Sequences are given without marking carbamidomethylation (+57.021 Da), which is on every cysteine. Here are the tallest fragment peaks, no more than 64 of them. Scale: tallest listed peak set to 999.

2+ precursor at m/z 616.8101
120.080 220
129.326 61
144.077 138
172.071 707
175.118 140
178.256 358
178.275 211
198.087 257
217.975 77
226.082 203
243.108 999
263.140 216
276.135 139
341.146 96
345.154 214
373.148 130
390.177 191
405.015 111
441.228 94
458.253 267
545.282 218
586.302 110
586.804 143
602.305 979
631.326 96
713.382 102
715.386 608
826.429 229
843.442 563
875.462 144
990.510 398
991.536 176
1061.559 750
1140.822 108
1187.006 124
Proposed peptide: [Carbamyl]-QAFQIGSPWR (prob. 0.85); alternatively other (prob. 0.15)
Mods: carbamylation on the N-terminus; Elemental formula: C56H81N17O15; Theoretical neutral mass: 1231.6098 Da; Intensity explained: 74%; Bond coverage: 8 of 9; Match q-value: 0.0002; Order not shown by the fragments: P8-W9
Peak labels: 120.080 is imm. F; 144.077 is a1; 172.071 is b1; 175.118 is y1; 226.082 is b2-NH3; 243.108 is b2; 276.135 is int. FQ; 373.148 is b3-NH3; 390.177 is b3; 441.228 is y3-NH3; 458.253 is y3; 545.282 is y4; 602.305 is y5; 631.326 is b5; 715.386 is y6; 826.429 is y7-NH3; 843.442 is y7; 990.510 is y8; 1061.559 is y9

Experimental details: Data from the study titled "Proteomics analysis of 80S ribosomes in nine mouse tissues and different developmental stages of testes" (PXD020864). The origin of the sample is Mus musculus. Recorded for this sample: material: liver; time: adult; extract: 80S ribosome (monosome) proteins. Cleavage enzyme: trypsin. Run on Orbitrap Fusion Lumos, fragmented with HCD.